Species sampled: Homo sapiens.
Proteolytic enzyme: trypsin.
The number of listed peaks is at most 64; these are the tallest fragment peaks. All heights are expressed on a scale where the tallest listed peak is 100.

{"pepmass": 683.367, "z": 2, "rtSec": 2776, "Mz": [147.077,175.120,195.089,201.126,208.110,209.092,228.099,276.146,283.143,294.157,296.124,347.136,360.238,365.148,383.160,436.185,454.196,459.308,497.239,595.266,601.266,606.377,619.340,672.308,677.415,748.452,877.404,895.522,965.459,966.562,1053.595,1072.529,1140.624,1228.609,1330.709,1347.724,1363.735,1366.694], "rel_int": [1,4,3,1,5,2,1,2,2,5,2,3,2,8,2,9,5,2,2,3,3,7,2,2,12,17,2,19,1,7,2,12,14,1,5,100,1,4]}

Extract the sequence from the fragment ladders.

The uncharged mass of the precursor at m/z 683.367 (2+) is 1364.719 Da.

Start at 19.018 (water plus a proton) and follow the y series from the C-terminus:
y1 175.120: +156.102 = R
y2 360.238: +185.118 = K(+57.02)
y3 459.308: +99.070 = V
y4 606.377: +147.069 = F
y5 677.415: +71.038 = A
y6 748.452: +71.037 = A
y7 895.522: +147.070 = F
y8 966.562: +71.040 = A
y9 1053.595: +87.033 = S
y10 1140.624: +87.029 = S
Subtracting the last y ion from MH+: 225.10 = tentatively P + Q, order unknown

Together the steps give [225.10 Da]SSAFAAFVK(+57.02)R, with each open stretch written as its mass.

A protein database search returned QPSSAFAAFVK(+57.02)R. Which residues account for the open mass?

The gap of 225.10 is QP, calculated 225.111.
Total: 1364.720 Da calculated, 1364.719 Da from the precursor.

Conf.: 90%
Peak identities: y_1 at 175.120, b_2-H2O at 208.110, b_2-NH3 at 209.092, b_3-NH3 at 296.124, y_2 at 360.238, b_4-NH3 at 383.160, b_5-NH3 at 454.196, y_3 at 459.308, b_6-NH3 at 601.266, y_4 at 606.377, y_11++ at 619.340, b_7-NH3 at 672.308, y_5 at 677.415, y_6 at 748.452, y_7 at 895.522, y_8 at 966.562, y_9 at 1053.595, y_10 at 1140.624